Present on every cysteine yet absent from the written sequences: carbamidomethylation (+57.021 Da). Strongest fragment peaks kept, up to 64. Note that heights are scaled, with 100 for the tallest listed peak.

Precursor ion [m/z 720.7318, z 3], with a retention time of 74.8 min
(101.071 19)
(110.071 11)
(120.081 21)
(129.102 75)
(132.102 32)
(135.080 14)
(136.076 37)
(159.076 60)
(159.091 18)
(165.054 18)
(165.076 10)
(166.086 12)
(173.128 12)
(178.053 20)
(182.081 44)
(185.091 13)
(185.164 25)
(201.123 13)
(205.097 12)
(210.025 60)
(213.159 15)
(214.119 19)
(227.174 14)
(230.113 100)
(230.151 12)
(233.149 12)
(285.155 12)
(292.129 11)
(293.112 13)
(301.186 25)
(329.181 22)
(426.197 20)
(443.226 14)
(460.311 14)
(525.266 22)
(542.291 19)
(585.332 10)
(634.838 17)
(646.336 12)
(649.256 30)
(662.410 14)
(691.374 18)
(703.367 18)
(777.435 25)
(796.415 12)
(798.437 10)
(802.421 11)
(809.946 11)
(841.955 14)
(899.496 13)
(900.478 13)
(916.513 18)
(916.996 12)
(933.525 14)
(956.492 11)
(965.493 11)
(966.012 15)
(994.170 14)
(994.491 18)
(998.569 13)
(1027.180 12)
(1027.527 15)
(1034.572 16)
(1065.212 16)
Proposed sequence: TGAVNVAKGTVQTGVDTTKTVL
Probability correct: 99%
Molecular formula: C92H162N26O33 | Matched intensity: 40% | Source protein: Perilipin-4 (PLIN4, Q96Q06) | Taxon: Homo sapiens | Observed mass: 2159.174 Da
Labelled peaks: 132.102 is y1+ | 460.311 is y4+ | 662.410 is y6+ | 777.435 is y7+ | 933.525 is y9+ | 1034.572 is y10+ | 809.946 is y16++ | 916.513 is y18++ | 159.076 is b2+ | 230.113 is b3+ | 329.181 is b4+ | 443.226 is b5+ | 542.291 is b6+ | 798.437 is b9+ | 899.496 is b10+ | 998.569 is b11+ | 213.159 is y2-H2O+ | 426.197 is b5-NH3+ | 525.266 is b6-NH3+ | 956.492 is b20-H2O++ | 301.186 is a4+ | 285.155 is int AVN | 101.071 is Q immonium

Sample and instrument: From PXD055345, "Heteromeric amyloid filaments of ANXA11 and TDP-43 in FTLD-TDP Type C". Sampled organism(s): Homo sapiens. Recorded for this sample: material: prefrontal cortex, sarkosyl-insoluble filament extract; clinical group: FTLD-TDP type C; extract: sarkosyl-insoluble, chymotrypsin digest; fraction: 4. The digestion used chymotrypsin. Instrument = Q Exactive Plus; fragmentation = HCD.